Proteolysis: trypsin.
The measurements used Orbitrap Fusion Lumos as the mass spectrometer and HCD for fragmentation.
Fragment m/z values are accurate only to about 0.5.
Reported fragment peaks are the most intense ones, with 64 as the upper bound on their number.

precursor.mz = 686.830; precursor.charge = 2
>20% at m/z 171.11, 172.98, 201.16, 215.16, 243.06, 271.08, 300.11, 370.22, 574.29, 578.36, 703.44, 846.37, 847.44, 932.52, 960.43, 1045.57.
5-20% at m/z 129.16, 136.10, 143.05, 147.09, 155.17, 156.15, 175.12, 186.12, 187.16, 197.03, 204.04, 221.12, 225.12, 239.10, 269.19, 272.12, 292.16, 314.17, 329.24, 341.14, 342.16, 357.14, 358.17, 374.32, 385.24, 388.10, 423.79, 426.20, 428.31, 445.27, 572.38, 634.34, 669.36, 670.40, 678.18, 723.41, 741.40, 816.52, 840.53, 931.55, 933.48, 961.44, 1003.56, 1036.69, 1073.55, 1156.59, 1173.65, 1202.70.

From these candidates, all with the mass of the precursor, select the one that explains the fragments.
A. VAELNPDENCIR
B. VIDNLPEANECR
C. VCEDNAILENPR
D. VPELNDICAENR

VAELNPDENCIR, listed as A.

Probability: 99%
Annotated peaks: 143.05 is a2; 171.11 is b2; 175.12 is y1; 300.11 is b3; 385.24 is a4; 423.79 is y7++; 634.34 is y5; 846.37 is y7; 847.44 is y7 iso1; 960.43 is y8; 961.44 is y8 iso1; 1073.55 is y9